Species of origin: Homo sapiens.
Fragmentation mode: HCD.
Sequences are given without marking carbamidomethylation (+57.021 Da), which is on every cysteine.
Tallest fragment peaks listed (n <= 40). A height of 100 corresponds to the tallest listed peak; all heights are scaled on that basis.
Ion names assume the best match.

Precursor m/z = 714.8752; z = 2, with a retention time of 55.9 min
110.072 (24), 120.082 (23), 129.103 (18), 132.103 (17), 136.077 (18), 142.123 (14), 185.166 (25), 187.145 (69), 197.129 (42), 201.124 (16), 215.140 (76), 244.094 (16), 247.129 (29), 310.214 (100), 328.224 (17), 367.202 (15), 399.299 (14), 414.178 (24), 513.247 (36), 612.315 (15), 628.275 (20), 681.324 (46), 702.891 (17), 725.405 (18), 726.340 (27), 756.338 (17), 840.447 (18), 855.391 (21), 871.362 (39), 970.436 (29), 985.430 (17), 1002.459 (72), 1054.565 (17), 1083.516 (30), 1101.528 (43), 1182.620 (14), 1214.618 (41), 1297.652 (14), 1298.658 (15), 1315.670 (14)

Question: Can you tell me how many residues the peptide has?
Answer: Number of residues: 12.

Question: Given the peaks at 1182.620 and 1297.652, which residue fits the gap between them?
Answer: A gap of 115.032 fits aspartate (D), residue mass 115.027.

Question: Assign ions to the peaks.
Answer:
y1 +L	132.103
y2 +D	247.129
y6	726.340
y7 +E	855.391
y8 +F	1002.459
y9 +V	1101.528
y10 +L	1214.618
y11 +T	1315.670
b2 +LT	215.140
b3 +L	328.224
b9	1054.565
b10 +Q	1182.620
b11 +D	1297.652
y8-NH3	985.430
y9-H2O	1083.516
b2-H2O	197.129
b3-H2O	310.214
a2	187.145
internal DQ	244.094
internal FEH	414.178
internal VFEH	513.247
Imm-H	110.072
Imm-F	120.082
b11 13C	1298.658

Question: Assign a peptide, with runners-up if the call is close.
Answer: LTLVFEHVDQDL
Match confidence: almost certain, 99%

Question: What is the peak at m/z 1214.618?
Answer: The peak at m/z 1214.618 is the ion y10, which here means the last 10 residues (LVFEHVDQDL), charge 1+.

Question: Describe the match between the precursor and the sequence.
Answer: The deviation from the calculated m/z of 714.8721 is +4.3 ppm.

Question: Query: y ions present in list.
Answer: y1, y2, y6, y7, y8, y9, y10 and y11.

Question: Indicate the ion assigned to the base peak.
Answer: That's b3-H2O at m/z 310.214, in other words the first 3 residues (LTL), charge 1+ after loss of water.